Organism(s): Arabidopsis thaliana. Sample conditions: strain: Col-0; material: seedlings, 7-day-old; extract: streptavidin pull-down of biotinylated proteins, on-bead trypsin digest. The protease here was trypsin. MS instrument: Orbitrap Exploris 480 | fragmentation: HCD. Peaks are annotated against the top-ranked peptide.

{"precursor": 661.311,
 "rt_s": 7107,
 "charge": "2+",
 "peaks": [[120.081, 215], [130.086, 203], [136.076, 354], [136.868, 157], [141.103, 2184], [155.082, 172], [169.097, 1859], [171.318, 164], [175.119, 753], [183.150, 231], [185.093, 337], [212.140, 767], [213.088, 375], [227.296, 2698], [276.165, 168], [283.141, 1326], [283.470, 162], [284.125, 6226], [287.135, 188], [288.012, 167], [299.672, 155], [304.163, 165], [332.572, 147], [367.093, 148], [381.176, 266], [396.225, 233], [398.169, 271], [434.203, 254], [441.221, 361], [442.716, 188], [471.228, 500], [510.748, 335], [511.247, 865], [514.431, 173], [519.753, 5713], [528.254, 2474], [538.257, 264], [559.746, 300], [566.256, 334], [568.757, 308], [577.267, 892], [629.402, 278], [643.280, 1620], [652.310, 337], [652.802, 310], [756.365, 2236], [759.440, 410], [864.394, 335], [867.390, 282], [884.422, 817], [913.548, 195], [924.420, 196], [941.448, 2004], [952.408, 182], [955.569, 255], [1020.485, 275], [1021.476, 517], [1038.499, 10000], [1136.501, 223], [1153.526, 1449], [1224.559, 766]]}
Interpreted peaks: 175.12 -> y_1, 304.16 -> y_2, 441.22 -> y_3, 528.25 -> y_4, 643.28 -> y_5, 756.37 -> y_6, 884.42 -> y_7, 442.72 -> y_7²⁺, 941.45 -> y_8, 471.23 -> y_8²⁺, 1038.50 -> y_9, 519.75 -> y_9²⁺, 1153.53 -> y_10, 577.27 -> y_10²⁺, 1224.56 -> y_11, 169.10 -> b_2, 284.13 -> b_3, 381.18 -> b_4, 566.26 -> b_6, 287.14 -> y_2-NH3, 867.39 -> y_7-NH3, 434.20 -> y_7-NH3²⁺, 924.42 -> y_8-NH3, 1020.49 -> y_9-H2O, 1021.48 -> y_9-NH3, 510.75 -> y_9-H2O²⁺, 1136.50 -> y_10-NH3, 568.76 -> y_10-NH3²⁺, 141.10 -> a_2, 652.31 -> prec-H2O²⁺, 652.80 -> prec-NH3²⁺, 155.08 -> int. PG, 185.09 -> int. DP-CO, 213.09 -> int. DP, 283.14 -> int. PGQ, 396.23 -> int. PGQL, 398.17 -> int. DPGQ
Ranked matches:
1. PADPGQLDSHER - 99%
Theoretical neutral mass: 1320.6058 Da
Explained intensity: 84%
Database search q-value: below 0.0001
Observed mass: 1320.607 Da
Peptide ends: one end was not made by the enzyme